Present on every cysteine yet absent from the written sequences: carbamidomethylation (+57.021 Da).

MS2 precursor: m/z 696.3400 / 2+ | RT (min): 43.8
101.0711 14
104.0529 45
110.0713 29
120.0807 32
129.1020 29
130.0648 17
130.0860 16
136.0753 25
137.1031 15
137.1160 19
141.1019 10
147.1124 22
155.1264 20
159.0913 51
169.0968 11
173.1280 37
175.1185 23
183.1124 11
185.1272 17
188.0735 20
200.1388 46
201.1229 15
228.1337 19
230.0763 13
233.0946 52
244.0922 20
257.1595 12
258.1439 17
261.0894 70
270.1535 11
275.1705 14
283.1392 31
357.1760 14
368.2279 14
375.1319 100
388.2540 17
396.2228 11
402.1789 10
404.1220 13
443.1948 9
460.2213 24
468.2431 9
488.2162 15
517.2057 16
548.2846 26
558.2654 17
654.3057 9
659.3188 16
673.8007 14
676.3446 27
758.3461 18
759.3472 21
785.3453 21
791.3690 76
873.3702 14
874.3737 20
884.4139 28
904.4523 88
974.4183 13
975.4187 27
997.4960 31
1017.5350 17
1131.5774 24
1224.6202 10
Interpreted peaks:
101.0711 → Imm-Q
104.0529 → Imm-M
129.1020 → y1-H2O
130.0860 → y1-NH3
147.1124 → y1
200.1388 → internal-NI-CO
228.1337 → internal-NI
233.0946 → a2
244.0922 → internal-EN
257.1595 → y2-H2O
258.1439 → y2-NH3
261.0894 → b2
275.1705 → y2
357.1760 → internal-ENI
375.1319 → b3
388.2540 → y3
402.1789 → internal-QCL
404.1220 → internal-DQC
460.2213 → a4
488.2162 → b4
517.2057 → internal-IDQC
548.2846 → y4
659.3188 → y5-NH3
676.3446 → y5
791.3690 → y6
904.4523 → y7
1017.5350 → y8
1131.5774 → y9
Putative peptide: MENIIDQCLQK (prob. 90%)
Mods: only the fixed ones
Monoisotopic mass: 1390.6585 Da
Explained intensity: 55%
Bond coverage: 9 of 10
Taxon: Homo sapiens
Stretches of unproven order: M1-E2

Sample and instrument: The sample material stems from Homo sapiens. Experimental condition: strain: HEK293; material: cells; extract: total proteome; method: SILAC labelling; fraction: 14. Protein digestion was performed with trypsin. Fragmentation was carried out by HCD.